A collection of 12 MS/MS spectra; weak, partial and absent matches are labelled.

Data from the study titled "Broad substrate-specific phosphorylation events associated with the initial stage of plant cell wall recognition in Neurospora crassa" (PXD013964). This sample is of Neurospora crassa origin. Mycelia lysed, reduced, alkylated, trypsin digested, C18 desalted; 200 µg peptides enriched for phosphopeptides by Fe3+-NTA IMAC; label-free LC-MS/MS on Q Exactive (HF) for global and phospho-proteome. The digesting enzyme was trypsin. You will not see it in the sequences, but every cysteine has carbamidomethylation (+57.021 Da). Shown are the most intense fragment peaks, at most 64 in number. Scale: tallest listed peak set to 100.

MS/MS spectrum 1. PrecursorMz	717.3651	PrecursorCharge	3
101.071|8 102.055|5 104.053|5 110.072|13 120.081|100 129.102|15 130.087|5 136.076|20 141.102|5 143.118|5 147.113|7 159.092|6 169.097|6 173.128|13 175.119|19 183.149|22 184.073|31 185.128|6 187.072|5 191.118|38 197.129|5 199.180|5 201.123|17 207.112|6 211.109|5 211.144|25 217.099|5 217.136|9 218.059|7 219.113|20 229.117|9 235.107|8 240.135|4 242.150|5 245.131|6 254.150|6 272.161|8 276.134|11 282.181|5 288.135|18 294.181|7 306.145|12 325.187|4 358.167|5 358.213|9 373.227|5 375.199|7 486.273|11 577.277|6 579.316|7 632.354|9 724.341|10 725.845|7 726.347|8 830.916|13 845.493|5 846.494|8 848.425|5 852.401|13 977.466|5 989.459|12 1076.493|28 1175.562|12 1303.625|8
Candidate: AFSLAPLFQVSHQFAMGE(me)R (prob. 85%); none of these (prob. 15%)
Peak annotations:
101.071|8(immonium Q) 102.055|5(?) 104.053|5(immonium M) 110.072|13(immonium H) 120.081|100(immonium F) 129.102|15(?) 130.087|5(?) 136.076|20(?) 141.102|5(AP-CO internal) 143.118|5(?) 147.113|7(?) 159.092|6(?) 169.097|6(AP internal) 173.128|13(SL-CO internal) 175.119|19(y1) 183.149|22(PL-CO internal) 184.073|31(?) 185.128|6(LA internal) 187.072|5(?) 191.118|38(a2) 197.129|5(?) 199.180|5(?) 201.123|17(SL internal) 207.112|6(FS-CO internal) 211.109|5(?) 211.144|25(PL internal) 217.099|5(FS-H2O internal) 217.136|9(?) 218.059|7(?) 219.113|20(b2) 229.117|9(?) 235.107|8(FS internal) 240.135|4(?) 242.150|5(?) 245.131|6(?) 254.150|6(SLA-H2O internal) 272.161|8(SLA internal) 276.134|11(FQ internal) 282.181|5(LAP internal) 288.135|18(b3-H2O) 294.181|7(?) 306.145|12(b3) 325.187|4(?) 358.167|5(?) 358.213|9(PLF internal) 373.227|5(?) 375.199|7(y3) 486.273|11(PLFQ internal) 577.277|6(y5) 579.316|7(?) 632.354|9(?) 724.341|10(y6) 725.845|7(y12++) 726.347|8(y12++ isotope) 830.916|13(y14++) 845.493|5(?) 846.494|8(?) 848.425|5(?) 852.401|13(y7) 977.466|5(?) 989.459|12(y8) 1076.493|28(y9) 1175.562|12(y10) 1303.625|8(y11)

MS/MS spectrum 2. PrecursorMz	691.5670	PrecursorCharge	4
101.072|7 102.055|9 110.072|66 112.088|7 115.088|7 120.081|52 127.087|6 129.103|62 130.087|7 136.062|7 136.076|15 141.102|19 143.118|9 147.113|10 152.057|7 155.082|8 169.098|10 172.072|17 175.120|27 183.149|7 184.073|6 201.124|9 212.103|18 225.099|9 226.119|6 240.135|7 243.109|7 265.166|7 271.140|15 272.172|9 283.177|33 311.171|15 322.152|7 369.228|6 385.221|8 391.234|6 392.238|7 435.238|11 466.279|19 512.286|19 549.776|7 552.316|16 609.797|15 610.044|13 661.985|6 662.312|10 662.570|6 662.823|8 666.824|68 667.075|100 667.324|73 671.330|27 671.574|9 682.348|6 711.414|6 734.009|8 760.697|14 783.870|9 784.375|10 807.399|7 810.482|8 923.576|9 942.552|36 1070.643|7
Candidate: LDRPAEMERPGGSRDGSY(ph)NQPPPR picked at isotope +1 (prob. 35%); LDRPAEMERPGGS(ph)RDGSYNQPPPR picked at isotope +1 (prob. 30%); LDRPAEMERPGGSRDGS(ph)YNQPPPR picked at isotope +1 (prob. 25%)
Peak annotations (best match):
101.072|7(immonium Q) 102.055|9(immonium E) 110.072|66(?) 112.088|7(immonium R-NH3) 115.088|7(?) 120.081|52(?) 127.087|6(?) 129.103|62(?) 130.087|7(?) 136.062|7(?) 136.076|15(immonium Y) 141.102|19(?) 143.118|9(?) 147.113|10(?) 152.057|7(?) 155.082|8(?) 169.098|10(?) 172.072|17(?) 175.120|27(y1) 183.149|7(?) 184.073|6(?) 201.124|9(a2) 212.103|18(?) 225.099|9(?) 226.119|6(?) 240.135|7(?) 243.109|7(?) 265.166|7(?) 271.140|15(?) 272.172|9(y2) 283.177|33(?) 311.171|15(?) 322.152|7(?) 369.228|6(y3) 385.221|8(b3) 391.234|6(?) 392.238|7(?) 435.238|11(?) 466.279|19(y4) 512.286|19(?) 549.776|7(b9++) 552.316|16(?) 609.797|15(?) 610.044|13(?) 661.985|6(?) 662.312|10(?) 662.570|6(?) 662.823|8(?) 666.824|68(precursor-H3PO4++++) 667.075|100(precursor-H3PO4++++ isotope) 667.324|73(precursor-H3PO4++++ 2nd isotope) 671.330|27(?) 671.574|9(?) 682.348|6(b6) 711.414|6(?) 734.009|8(?) 760.697|14(?) 783.870|9(?) 784.375|10(?) 807.399|7(?) 810.482|8(?) 923.576|9(?) 942.552|36(?) 1070.643|7(?)

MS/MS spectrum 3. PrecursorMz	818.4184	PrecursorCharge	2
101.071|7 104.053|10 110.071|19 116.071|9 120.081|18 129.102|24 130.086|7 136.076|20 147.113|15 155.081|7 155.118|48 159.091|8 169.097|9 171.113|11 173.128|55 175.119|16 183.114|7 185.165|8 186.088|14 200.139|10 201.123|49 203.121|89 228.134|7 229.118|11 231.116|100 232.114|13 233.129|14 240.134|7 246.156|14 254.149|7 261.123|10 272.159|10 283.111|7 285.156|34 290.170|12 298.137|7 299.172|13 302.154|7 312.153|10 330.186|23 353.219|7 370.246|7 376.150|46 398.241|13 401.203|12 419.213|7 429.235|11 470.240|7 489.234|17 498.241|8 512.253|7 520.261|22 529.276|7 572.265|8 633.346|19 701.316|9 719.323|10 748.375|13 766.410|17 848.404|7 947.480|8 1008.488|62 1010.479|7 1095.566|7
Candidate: VMVANLPYDLTEE(me)K (prob. 90%)
Peak annotations:
101.071|7(?) 104.053|10(immonium M) 110.071|19(?) 116.071|9(?) 120.081|18(?) 129.102|24(y1-H2O) 130.086|7(y1-NH3) 136.076|20(immonium Y) 147.113|15(y1) 155.081|7(?) 155.118|48(?) 159.091|8(?) 169.097|9(?) 171.113|11(?) 173.128|55(?) 175.119|16(?) 183.114|7(?) 185.165|8(?) 186.088|14(?) 200.139|10(?) 201.123|49(?) 203.121|89(a2) 228.134|7(?) 229.118|11(?) 231.116|100(b2) 232.114|13(?) 233.129|14(?) 240.134|7(?) 246.156|14(?) 254.149|7(?) 261.123|10(?) 272.159|10(y2-H2O) 283.111|7(?) 285.156|34(VAN internal) 290.170|12(y2) 298.137|7(?) 299.172|13(ANL internal) 302.154|7(MVA internal) 312.153|10(?) 330.186|23(b3) 353.219|7(?) 370.246|7(?) 376.150|46(PYD internal) 398.241|13(VANL internal) 401.203|12(y3-H2O) 419.213|7(y3) 429.235|11(?) 470.240|7(?) 489.234|17(LPYD internal) 498.241|8(b5-NH3) 512.253|7(?) 520.261|22(y4) 529.276|7(?) 572.265|8(?) 633.346|19(y5) 701.316|9(?) 719.323|10(PYDLTE internal) 748.375|13(y6) 766.410|17(?) 848.404|7(?) 947.480|8(?) 1008.488|62(y8) 1010.479|7(?) 1095.566|7(?)

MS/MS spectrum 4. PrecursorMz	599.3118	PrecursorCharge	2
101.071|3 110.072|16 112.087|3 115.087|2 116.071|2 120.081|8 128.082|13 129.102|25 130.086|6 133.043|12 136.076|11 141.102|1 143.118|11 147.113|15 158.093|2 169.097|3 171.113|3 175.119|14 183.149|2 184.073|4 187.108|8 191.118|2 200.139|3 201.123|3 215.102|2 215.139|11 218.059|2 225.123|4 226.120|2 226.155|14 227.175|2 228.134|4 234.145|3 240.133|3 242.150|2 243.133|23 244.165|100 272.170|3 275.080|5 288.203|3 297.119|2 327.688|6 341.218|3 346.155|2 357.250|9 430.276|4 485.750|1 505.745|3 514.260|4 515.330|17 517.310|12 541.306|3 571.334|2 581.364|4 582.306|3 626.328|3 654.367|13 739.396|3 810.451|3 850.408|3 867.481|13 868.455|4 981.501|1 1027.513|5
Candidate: unassigned

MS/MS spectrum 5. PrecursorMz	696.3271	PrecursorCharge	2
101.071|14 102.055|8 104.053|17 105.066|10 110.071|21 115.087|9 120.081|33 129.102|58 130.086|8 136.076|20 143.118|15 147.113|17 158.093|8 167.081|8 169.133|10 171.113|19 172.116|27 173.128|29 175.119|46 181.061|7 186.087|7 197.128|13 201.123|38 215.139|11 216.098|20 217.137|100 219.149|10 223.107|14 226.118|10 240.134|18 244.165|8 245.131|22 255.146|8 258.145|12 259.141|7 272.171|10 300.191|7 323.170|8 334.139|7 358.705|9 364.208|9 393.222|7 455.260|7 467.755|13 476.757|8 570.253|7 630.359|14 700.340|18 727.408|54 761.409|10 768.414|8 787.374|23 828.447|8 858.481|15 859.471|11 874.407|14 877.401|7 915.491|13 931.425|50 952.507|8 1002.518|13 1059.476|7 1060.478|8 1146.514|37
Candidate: MISQGSSGSYFAR picked at isotope +1 (prob. 99%)
Peak annotations:
101.071|14(immonium Q) 102.055|8(?) 104.053|17(immonium M) 105.066|10(?) 110.071|21(?) 115.087|9(?) 120.081|33(immonium F) 129.102|58(?) 130.086|8(?) 136.076|20(immonium Y) 143.118|15(?) 147.113|17(?) 158.093|8(y1-NH3) 167.081|8(?) 169.133|10(?) 171.113|19(?) 172.116|27(?) 173.128|29(?) 175.119|46(y1) 181.061|7(?) 186.087|7(?) 197.128|13(?) 201.123|38(?) 215.139|11(?) 216.098|20(?) 217.137|100(a2) 219.149|10(?) 223.107|14(?) 226.118|10(?) 240.134|18(?) 244.165|8(?) 245.131|22(b2) 255.146|8(?) 258.145|12(?) 259.141|7(?) 272.171|10(?) 300.191|7(?) 323.170|8(?) 334.139|7(?) 358.705|9(?) 364.208|9(?) 393.222|7(y3) 455.260|7(?) 467.755|13(?) 476.757|8(?) 570.253|7(?) 630.359|14(?) 700.340|18(y6) 727.408|54(?) 761.409|10(?) 768.414|8(?) 787.374|23(y7) 828.447|8(?) 858.481|15(?) 859.471|11(?) 874.407|14(y8) 877.401|7(?) 915.491|13(?) 931.425|50(y9) 952.507|8(?) 1002.518|13(?) 1059.476|7(y10) 1060.478|8(y10 isotope) 1146.514|37(y11)

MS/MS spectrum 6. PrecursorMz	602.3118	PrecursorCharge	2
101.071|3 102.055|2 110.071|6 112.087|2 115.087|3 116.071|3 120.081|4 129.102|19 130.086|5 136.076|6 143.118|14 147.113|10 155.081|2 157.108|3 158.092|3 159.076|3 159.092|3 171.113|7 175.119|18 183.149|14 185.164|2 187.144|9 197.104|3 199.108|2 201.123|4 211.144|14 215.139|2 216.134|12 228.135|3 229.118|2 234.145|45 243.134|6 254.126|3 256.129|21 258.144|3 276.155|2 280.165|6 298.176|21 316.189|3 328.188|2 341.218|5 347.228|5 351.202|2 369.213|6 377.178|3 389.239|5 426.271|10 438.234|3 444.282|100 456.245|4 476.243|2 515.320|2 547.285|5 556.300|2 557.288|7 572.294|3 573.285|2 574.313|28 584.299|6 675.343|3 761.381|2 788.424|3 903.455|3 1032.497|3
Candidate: AVEDLQAVSDR picked at isotope +1 (prob. 90%)
Peak annotations:
101.071|3(immonium Q) 102.055|2(immonium E) 110.071|6(?) 112.087|2(immonium R-NH3) 115.087|3(?) 116.071|3(?) 120.081|4(?) 129.102|19(?) 130.086|5(?) 136.076|6(?) 143.118|14(a2) 147.113|10(?) 155.081|2(?) 157.108|3(y1-H2O) 158.092|3(y1-NH3) 159.076|3(?) 159.092|3(?) 171.113|7(b2) 175.119|18(y1) 183.149|14(?) 185.164|2(?) 187.144|9(?) 197.104|3(?) 199.108|2(?) 201.123|4(?) 211.144|14(?) 215.139|2(?) 216.134|12(?) 228.135|3(?) 229.118|2(?) 234.145|45(?) 243.134|6(?) 254.126|3(?) 256.129|21(?) 258.144|3(?) 276.155|2(?) 280.165|6(?) 298.176|21(?) 316.189|3(?) 328.188|2(?) 341.218|5(?) 347.228|5(?) 351.202|2(?) 369.213|6(?) 377.178|3(y3) 389.239|5(?) 426.271|10(?) 438.234|3(?) 444.282|100(?) 456.245|4(?) 476.243|2(y4) 515.320|2(?) 547.285|5(y5) 556.300|2(?) 557.288|7(?) 572.294|3(?) 573.285|2(?) 574.313|28(?) 584.299|6(?) 675.343|3(y6) 761.381|2(?) 788.424|3(y7) 903.455|3(y8) 1032.497|3(y9)

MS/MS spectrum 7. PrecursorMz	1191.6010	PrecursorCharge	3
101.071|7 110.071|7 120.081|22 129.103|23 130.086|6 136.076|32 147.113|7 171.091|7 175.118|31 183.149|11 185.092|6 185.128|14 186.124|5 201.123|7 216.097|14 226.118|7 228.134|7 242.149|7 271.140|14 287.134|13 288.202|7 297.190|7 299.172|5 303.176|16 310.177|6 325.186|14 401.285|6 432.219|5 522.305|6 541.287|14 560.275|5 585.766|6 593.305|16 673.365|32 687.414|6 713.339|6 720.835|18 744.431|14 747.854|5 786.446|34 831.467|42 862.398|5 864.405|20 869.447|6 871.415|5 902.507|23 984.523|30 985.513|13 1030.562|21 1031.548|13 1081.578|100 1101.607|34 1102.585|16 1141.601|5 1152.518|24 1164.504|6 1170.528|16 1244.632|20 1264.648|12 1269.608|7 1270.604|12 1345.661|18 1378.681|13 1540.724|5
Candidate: IGKYDATDPSIQGTYDLAVALNYAQASGSAQLLR picked at isotope +2 (prob. 45%); IGKYDATDPSIQ(deam)GTYDLAVALNYAQASGSAQLLR picked at isotope +1 (prob. 35%); IGKYDATDPSIQGTYDLAVALN(deam)YAQASGSAQLLR picked at isotope +1 (prob. 10%)
Peak annotations (best match):
101.071|7(immonium Q) 110.071|7(?) 120.081|22(?) 129.103|23(?) 130.086|6(?) 136.076|32(immonium Y) 147.113|7(?) 171.091|7(?) 175.118|31(y1) 183.149|11(?) 185.092|6(?) 185.128|14(?) 186.124|5(?) 201.123|7(?) 216.097|14(ASG internal) 226.118|7(?) 228.134|7(?) 242.149|7(AVA internal) 271.140|14(AQA internal) 287.134|13(QGT internal) 288.202|7(y2) 297.190|7(?) 299.172|5(IQG internal) 303.176|16(?) 310.177|6(?) 325.186|14(?) 401.285|6(y3) 432.219|5(?) 522.305|6(?) 541.287|14(?) 560.275|5(b5-NH3) 585.766|6(?) 593.305|16(?) 673.365|32(?) 687.414|6(y6) 713.339|6(?) 720.835|18(?) 744.431|14(y7) 747.854|5(?) 786.446|34(?) 831.467|42(y8) 862.398|5(?) 864.405|20(b8) 869.447|6(?) 871.415|5(?) 902.507|23(y9) 984.523|30(?) 985.513|13(?) 1030.562|21(y10) 1031.548|13(?) 1081.578|100(?) 1101.607|34(y11) 1102.585|16(?) 1141.601|5(y22++) 1152.518|24(?) 1164.504|6(?) 1170.528|16(?) 1244.632|20(?) 1264.648|12(y12) 1269.608|7(?) 1270.604|12(?) 1345.661|18(?) 1378.681|13(?) 1540.724|5(?)

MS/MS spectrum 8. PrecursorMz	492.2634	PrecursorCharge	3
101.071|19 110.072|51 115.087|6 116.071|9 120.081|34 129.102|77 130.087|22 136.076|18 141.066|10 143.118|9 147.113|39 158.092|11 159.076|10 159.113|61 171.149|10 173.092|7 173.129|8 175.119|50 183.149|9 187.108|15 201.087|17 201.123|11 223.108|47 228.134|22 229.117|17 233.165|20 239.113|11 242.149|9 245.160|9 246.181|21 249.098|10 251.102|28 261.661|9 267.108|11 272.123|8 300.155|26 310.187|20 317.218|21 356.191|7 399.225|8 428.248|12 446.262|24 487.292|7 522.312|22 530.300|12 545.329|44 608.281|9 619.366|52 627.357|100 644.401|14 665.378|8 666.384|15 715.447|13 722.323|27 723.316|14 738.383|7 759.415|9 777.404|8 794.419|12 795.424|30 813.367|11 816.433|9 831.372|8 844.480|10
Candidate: TKGE(me)AGTGDVVEAVK (prob. 70%); TK(me)GEAGTGDVVEAVK (prob. 10%); none of these (prob. 20%)
Peak annotations (best match):
101.071|19(?) 110.072|51(?) 115.087|6(?) 116.071|9(?) 120.081|34(?) 129.102|77(y1-H2O) 130.087|22(y1-NH3) 136.076|18(?) 141.066|10(?) 143.118|9(?) 147.113|39(y1) 158.092|11(?) 159.076|10(?) 159.113|61(y3++) 171.149|10(?) 173.092|7(?) 173.129|8(?) 175.119|50(?) 183.149|9(?) 187.108|15(?) 201.087|17(?) 201.123|11(?) 223.108|47(?) 228.134|22(?) 229.117|17(?) 233.165|20(?) 239.113|11(?) 242.149|9(?) 245.160|9(?) 246.181|21(y2) 249.098|10(?) 251.102|28(?) 261.661|9(?) 267.108|11(?) 272.123|8(GE(me)A internal) 300.155|26(VEA internal) 310.187|20(?) 317.218|21(y3) 356.191|7(?) 399.225|8(VVEA internal) 428.248|12(y4-H2O) 446.262|24(y4) 487.292|7(?) 522.312|22(?) 530.300|12(?) 545.329|44(y5) 608.281|9(?) 619.366|52(?) 627.357|100(?) 644.401|14(y6) 665.378|8(?) 666.384|15(?) 715.447|13(?) 722.323|27(?) 723.316|14(?) 738.383|7(?) 759.415|9(y7) 777.404|8(?) 794.419|12(?) 795.424|30(?) 813.367|11(b9-H2O) 816.433|9(y8) 831.372|8(b9) 844.480|10(?)

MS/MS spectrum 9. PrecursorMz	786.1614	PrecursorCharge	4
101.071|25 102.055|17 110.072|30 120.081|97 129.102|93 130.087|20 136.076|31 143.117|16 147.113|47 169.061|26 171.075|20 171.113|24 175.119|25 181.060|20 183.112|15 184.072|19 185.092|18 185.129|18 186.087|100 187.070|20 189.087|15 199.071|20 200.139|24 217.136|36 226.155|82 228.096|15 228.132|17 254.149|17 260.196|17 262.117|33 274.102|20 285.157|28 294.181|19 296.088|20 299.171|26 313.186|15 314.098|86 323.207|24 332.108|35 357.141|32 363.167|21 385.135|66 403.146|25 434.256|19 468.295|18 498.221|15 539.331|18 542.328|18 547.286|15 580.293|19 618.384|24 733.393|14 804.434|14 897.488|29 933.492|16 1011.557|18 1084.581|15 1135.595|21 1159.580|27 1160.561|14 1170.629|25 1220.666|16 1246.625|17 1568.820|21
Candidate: ESDALGQVATFNLPKPPKSPEEADLASSLK picked at isotope +2 (prob. 85%); none of these (prob. 15%)
Peak annotations:
101.071|25(immonium Q) 102.055|17(a1) 110.072|30(?) 120.081|97(immonium F) 129.102|93(y1-H2O) 130.087|20(y1-NH3) 136.076|31(?) 143.117|16(?) 147.113|47(y1) 169.061|26(?) 171.075|20(?) 171.113|24(?) 175.119|25(?) 181.060|20(?) 183.112|15(?) 184.072|19(?) 185.092|18(?) 185.129|18(?) 186.087|100(?) 187.070|20(?) 189.087|15(a2) 199.071|20(b2-H2O) 200.139|24(?) 217.136|36(?) 226.155|82(?) 228.096|15(?) 228.132|17(?) 254.149|17(?) 260.196|17(y2) 262.117|33(?) 274.102|20(SDA internal) 285.157|28(GQV internal) 294.181|19(?) 296.088|20(?) 299.171|26(LGQ internal) 313.186|15(PKS internal) 314.098|86(b3-H2O) 323.207|24(PKP internal) 332.108|35(b3) 357.141|32(?) 363.167|21(TFN internal) 385.135|66(b4-H2O) 403.146|25(b4) 434.256|19(y4) 468.295|18(?) 498.221|15(b5-H2O) 539.331|18(?) 542.328|18(?) 547.286|15(?) 580.293|19(y11++) 618.384|24(y6) 733.393|14(?) 804.434|14(y8) 897.488|29(y17++) 933.492|16(y9) 1011.557|18(?) 1084.581|15(y20++) 1135.595|21(?) 1159.580|27(y11) 1160.561|14(?) 1170.629|25(y22++) 1220.666|16(?) 1246.625|17(y12) 1568.820|21(y15)

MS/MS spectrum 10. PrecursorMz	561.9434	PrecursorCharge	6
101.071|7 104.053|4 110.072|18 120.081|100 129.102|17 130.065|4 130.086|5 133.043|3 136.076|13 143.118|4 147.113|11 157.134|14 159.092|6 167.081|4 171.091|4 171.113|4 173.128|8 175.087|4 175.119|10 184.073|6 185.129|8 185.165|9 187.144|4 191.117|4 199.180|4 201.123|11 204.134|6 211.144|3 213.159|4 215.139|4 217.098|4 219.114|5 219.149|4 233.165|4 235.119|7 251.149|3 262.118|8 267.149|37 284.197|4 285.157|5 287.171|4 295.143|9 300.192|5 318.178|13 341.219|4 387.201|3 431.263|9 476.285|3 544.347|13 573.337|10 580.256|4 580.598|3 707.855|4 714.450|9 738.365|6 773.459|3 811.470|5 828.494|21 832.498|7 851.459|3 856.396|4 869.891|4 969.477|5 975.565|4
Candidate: ALFGHQDSILQVAFVPHNSDGNGHHFFSASK picked at isotope +2 (prob. 50%); ALFGHQDSILQVAFVPHNSDGN(deam)GHHFFSASK picked at isotope +1 (prob. 5%); none of these (prob. 45%)
Peak annotations (best match):
101.071|7(immonium Q) 104.053|4(?) 110.072|18(immonium H) 120.081|100(immonium F) 129.102|17(y1-H2O) 130.065|4(?) 130.086|5(y1-NH3) 133.043|3(?) 136.076|13(?) 143.118|4(?) 147.113|11(y1) 157.134|14(a2) 159.092|6(?) 167.081|4(?) 171.091|4(?) 171.113|4(?) 173.128|8(?) 175.087|4(?) 175.119|10(?) 184.073|6(?) 185.129|8(b2) 185.165|9(?) 187.144|4(?) 191.117|4(?) 199.180|4(?) 201.123|11(?) 204.134|6(?) 211.144|3(?) 213.159|4(?) 215.139|4(?) 217.098|4(?) 219.114|5(?) 219.149|4(?) 233.165|4(?) 235.119|7(?) 251.149|3(?) 262.118|8(?) 267.149|37(?) 284.197|4(?) 285.157|5(?) 287.171|4(y3-H2O) 295.143|9(?) 300.192|5(?) 318.178|13(?) 341.219|4(LQV internal) 387.201|3(?) 431.263|9(?) 476.285|3(?) 544.347|13(?) 573.337|10(?) 580.256|4(y16+++) 580.598|3(?) 707.855|4(?) 714.450|9(?) 738.365|6(?) 773.459|3(?) 811.470|5(?) 828.494|21(?) 832.498|7(?) 851.459|3(?) 856.396|4(b8) 869.891|4(y16++) 969.477|5(b9) 975.565|4(?)

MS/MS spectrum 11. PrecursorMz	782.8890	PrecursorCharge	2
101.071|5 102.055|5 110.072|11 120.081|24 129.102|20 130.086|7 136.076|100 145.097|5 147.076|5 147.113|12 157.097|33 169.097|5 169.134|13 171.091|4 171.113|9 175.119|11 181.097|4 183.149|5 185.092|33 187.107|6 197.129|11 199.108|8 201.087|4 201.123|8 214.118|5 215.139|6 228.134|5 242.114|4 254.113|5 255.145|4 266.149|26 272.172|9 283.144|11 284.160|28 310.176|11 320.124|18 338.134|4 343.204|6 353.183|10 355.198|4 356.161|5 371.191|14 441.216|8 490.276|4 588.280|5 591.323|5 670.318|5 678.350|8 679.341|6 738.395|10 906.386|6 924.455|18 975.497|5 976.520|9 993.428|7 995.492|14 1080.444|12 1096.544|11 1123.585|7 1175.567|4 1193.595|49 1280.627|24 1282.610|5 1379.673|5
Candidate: SPVSPTAGEFTFAPR picked at isotope +1 (prob. 99%)
Peak annotations:
101.071|5(?) 102.055|5(immonium E) 110.072|11(?) 120.081|24(immonium F) 129.102|20(?) 130.086|7(?) 136.076|100(?) 145.097|5(?) 147.076|5(?) 147.113|12(?) 157.097|33(a2) 169.097|5(AP internal) 169.134|13(PV-CO internal) 171.091|4(?) 171.113|9(PT-CO internal) 175.119|11(y1) 181.097|4(PT-H2O internal) 183.149|5(?) 185.092|33(b2) 187.107|6(VS internal) 197.129|11(PV internal) 199.108|8(PT internal) 201.087|4(?) 201.123|8(?) 214.118|5(?) 215.139|6(?) 228.134|5(?) 242.114|4(?) 254.113|5(?) 255.145|4(y2-NH3) 266.149|26(b3-H2O) 272.172|9(y2) 283.144|11(?) 284.160|28(b3) 310.176|11(?) 320.124|18(?) 338.134|4(?) 343.204|6(y3) 353.183|10(b4-H2O) 355.198|4(?) 356.161|5(?) 371.191|14(b4) 441.216|8(?) 490.276|4(y4) 588.280|5(?) 591.323|5(y5) 670.318|5(?) 678.350|8(?) 679.341|6(b8-H2O) 738.395|10(y6) 906.386|6(?) 924.455|18(y8) 975.497|5(?) 976.520|9(?) 993.428|7(?) 995.492|14(y9) 1080.444|12(?) 1096.544|11(y10) 1123.585|7(?) 1175.567|4(?) 1193.595|49(y11) 1280.627|24(y12) 1282.610|5(?) 1379.673|5(?)

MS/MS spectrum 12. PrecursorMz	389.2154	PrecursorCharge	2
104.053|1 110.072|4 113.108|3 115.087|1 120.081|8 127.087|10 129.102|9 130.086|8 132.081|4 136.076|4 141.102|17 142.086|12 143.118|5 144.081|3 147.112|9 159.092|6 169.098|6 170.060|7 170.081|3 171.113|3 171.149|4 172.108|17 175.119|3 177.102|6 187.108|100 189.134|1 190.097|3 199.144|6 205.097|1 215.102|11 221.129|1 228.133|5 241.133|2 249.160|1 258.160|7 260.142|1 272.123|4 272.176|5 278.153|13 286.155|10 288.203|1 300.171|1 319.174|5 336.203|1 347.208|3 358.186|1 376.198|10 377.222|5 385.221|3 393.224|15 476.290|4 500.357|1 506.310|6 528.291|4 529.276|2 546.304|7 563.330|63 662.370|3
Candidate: DVGLGFR(me) (prob. 90%)
Peak annotations:
104.053|1(?) 110.072|4(?) 113.108|3(?) 115.087|1(?) 120.081|8(immonium F) 127.087|10(?) 129.102|9(?) 130.086|8(?) 132.081|4(?) 136.076|4(?) 141.102|17(?) 142.086|12(?) 143.118|5(GL-CO internal) 144.081|3(?) 147.112|9(?) 159.092|6(?) 169.098|6(?) 170.060|7(?) 170.081|3(?) 171.113|3(GL internal) 171.149|4(?) 172.108|17(y1-NH3) 175.119|3(?) 177.102|6(GF-CO internal) 187.108|100(a2) 189.134|1(y1) 190.097|3(?) 199.144|6(?) 205.097|1(GF internal) 215.102|11(b2) 221.129|1(?) 228.133|5(GLG internal) 241.133|2(?) 249.160|1(?) 258.160|7(?) 260.142|1(?) 272.123|4(b3) 272.176|5(?) 278.153|13(?) 286.155|10(?) 288.203|1(?) 300.171|1(?) 319.174|5(y2-NH3) 336.203|1(y2) 347.208|3(?) 358.186|1(?) 376.198|10(y3-NH3) 377.222|5(?) 385.221|3(?) 393.224|15(y3) 476.290|4(?) 500.357|1(?) 506.310|6(y4) 528.291|4(?) 529.276|2(?) 546.304|7(y5-NH3) 563.330|63(y5) 662.370|3(?)